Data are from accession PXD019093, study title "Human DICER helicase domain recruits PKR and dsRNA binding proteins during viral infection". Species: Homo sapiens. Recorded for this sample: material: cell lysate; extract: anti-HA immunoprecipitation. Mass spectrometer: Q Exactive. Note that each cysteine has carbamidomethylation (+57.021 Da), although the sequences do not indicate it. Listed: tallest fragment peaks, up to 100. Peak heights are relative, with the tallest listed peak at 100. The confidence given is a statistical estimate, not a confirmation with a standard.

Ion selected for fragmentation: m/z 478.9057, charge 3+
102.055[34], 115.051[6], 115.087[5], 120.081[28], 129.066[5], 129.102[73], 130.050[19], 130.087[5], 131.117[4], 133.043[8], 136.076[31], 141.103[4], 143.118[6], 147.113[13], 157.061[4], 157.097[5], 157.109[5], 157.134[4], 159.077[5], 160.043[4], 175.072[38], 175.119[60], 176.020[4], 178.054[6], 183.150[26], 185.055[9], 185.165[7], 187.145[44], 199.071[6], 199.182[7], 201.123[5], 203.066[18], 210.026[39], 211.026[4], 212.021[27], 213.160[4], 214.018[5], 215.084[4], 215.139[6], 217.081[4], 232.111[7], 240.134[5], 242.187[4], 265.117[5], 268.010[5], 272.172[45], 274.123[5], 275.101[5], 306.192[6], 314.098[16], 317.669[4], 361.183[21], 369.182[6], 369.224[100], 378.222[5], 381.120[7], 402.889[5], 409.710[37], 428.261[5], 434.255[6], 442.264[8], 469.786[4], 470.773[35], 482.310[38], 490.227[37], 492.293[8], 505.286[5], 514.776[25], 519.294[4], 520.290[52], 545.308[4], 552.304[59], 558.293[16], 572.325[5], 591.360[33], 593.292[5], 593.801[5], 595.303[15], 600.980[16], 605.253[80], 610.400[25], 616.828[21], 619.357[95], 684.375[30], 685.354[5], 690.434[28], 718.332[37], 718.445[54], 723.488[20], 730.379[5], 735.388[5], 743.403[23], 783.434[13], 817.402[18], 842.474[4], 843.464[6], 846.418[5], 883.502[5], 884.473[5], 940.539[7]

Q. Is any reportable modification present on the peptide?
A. The answer is no.

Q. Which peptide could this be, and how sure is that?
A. DSEYGCLKIPPR
Confidence: high, 99%

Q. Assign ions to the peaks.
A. y3 at 369.224 | y1 at 175.119 | y9²⁺ at 552.304 | y2 at 272.172 | a2 at 175.072 | y4 at 482.310 | y8²⁺ at 470.773 | E immonium at 102.055 | Y immonium at 136.076 | y5 at 610.400 | y10²⁺ at 616.828 | y6 at 723.488 | b2 at 203.066 | b3-H2O at 314.098 | b2-H2O at 185.055 | C(cam) immonium at 133.043 | y7²⁺ at 442.264 | y8 at 940.539 | int. YGC at 381.120 | y1-H2O at 157.109

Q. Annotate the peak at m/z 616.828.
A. m/z 616.828 = y10²⁺; the last 10 residues (EYGCLKIPPR), charge 2+.

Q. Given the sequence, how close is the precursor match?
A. The m/z should be 478.9064 in theory, so the error is -1.4 ppm.

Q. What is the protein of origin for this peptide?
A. Endoribonuclease Dicer (DICER1, Q9UPY3), residues 1636 to 1647.

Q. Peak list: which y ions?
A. y1, y2, y3, y4, y5, y6, y7, y8, y9 and y10.